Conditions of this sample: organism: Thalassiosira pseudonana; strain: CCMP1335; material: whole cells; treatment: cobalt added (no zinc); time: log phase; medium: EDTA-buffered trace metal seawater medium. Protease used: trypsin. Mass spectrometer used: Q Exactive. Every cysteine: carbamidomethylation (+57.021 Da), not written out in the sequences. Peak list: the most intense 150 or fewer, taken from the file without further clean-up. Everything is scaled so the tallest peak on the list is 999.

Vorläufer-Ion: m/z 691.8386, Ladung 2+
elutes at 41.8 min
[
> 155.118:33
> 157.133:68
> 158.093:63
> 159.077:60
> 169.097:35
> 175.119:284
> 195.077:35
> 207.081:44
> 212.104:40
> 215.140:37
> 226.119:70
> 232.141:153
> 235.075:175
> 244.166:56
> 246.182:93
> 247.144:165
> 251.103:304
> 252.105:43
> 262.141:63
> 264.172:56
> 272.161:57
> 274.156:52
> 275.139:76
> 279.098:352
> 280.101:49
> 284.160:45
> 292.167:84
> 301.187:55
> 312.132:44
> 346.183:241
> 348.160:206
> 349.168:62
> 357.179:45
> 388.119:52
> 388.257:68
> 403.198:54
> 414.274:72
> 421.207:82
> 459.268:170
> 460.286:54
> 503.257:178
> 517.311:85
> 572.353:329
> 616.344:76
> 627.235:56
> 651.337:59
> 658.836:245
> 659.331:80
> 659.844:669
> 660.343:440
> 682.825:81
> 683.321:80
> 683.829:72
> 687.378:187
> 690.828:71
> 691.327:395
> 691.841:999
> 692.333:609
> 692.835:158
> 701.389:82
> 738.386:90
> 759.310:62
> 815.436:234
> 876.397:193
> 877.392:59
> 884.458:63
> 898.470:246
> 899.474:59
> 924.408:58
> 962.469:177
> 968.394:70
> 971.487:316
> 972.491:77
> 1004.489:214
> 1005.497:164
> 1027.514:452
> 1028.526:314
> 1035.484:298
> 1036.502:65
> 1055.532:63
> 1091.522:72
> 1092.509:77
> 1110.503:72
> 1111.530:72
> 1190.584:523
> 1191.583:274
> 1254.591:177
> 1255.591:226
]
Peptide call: KYEM(+15.99)NELLNGR
Confidence in the match: 0.99
Modified residues: oxidation on M4; Chemical formula: C58H95N17O20S; Error: -2.4 ppm; Share of listed intensity explained: 51%; Bond coverage: 10 of 10; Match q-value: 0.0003; Source protein: Chlorophyll a-b binding protein, chloroplastic (THAPSDRAFT_bd1160, B8LE60); Residues: 98-108; Observed mass: 1381.663 Da; Order not fixed by the main ion series: none
Fragment matches: 691.841 (p++); 659.844 (p-CH4SO++); 1190.584 (y_10-CH4SO); 1027.514 (y_9-CH4SO); 660.343 (p-CH4SO++ iso1); 572.353 (y_5); 1028.526 (y_9-CH4SO iso1); 175.119 (y_1); 1191.583 (y_10-CH4SO iso1); 898.470 (y_8-CH4SO); 346.183 (y_3); 815.436 (y_7); 1255.591 (y_10 iso1); 1254.591 (y_10); 962.469 (y_8); 459.268 (y_4); 232.141 (y_2); 292.167 (b_2); 421.207 (b_3); 701.389 (y_6); 682.825 (p-H2O++); 683.321 (p-H2O++ iso1); 275.139 (b_2-NH3); 683.829 (p-H2O++ iso2); 1091.522 (y_9); 158.093 (y_1-NH3); 899.474 (y_8-CH4SO iso1); 924.408 (b_7); 264.172 (a_2); 403.198 (b_3-H2O); 274.156 (b_2-H2O); 357.179 (int(NEL))